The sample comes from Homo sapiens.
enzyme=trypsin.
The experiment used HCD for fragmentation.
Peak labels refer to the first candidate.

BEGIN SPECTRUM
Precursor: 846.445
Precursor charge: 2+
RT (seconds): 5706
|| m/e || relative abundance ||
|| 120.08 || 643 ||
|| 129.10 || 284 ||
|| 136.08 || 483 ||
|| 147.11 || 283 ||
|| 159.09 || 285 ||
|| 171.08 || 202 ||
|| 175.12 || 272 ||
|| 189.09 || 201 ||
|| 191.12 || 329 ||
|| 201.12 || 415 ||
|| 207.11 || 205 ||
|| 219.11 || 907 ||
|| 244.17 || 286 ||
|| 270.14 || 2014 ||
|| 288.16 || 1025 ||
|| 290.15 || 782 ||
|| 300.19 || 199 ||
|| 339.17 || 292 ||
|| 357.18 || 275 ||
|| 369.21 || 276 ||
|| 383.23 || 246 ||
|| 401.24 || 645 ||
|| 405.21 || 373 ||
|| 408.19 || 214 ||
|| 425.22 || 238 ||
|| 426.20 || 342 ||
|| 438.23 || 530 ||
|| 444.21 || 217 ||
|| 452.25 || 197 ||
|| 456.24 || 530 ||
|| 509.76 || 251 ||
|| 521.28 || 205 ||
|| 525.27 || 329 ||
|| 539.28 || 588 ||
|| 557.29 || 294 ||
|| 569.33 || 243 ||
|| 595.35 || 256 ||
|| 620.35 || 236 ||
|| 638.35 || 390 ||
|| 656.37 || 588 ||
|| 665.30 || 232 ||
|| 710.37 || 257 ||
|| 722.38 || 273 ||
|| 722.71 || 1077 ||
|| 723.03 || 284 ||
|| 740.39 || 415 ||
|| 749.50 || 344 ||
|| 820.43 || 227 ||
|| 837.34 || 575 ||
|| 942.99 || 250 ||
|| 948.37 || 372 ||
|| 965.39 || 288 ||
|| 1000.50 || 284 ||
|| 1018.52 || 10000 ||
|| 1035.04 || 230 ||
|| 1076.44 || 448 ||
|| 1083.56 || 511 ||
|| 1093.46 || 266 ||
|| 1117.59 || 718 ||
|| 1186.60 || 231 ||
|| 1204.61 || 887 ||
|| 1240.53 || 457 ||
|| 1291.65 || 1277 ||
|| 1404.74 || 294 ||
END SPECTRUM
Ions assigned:
175.12 → y1+
1018.52 → y10+
509.76 → y10++
1117.59 → y11+
1204.61 → y12+
1291.65 → y13+
1404.74 → y14+
189.09 → b2+
288.16 → b3+
401.24 → b4+
1000.50 → y10-H2O+
1186.60 → y12-H2O+
171.08 → b2-H2O+
270.14 → b3-H2O+
383.23 → b4-H2O+
557.29 → b6-H2O+
201.12 → TV internal
300.19 → VLS internal
Suggested sequence: STVLSSVPTGATTEVSR
Reliability: probable, 90%
Calculated mass: 1690.8737 Da
Bond coverage: 7 of 16
From protein: Mucin-16 (MUC16, Q8WXI7)
Species: Homo sapiens
Precursor neutral mass: 1690.875 Da
Order not shown by the fragments: S1-T2, P8-S16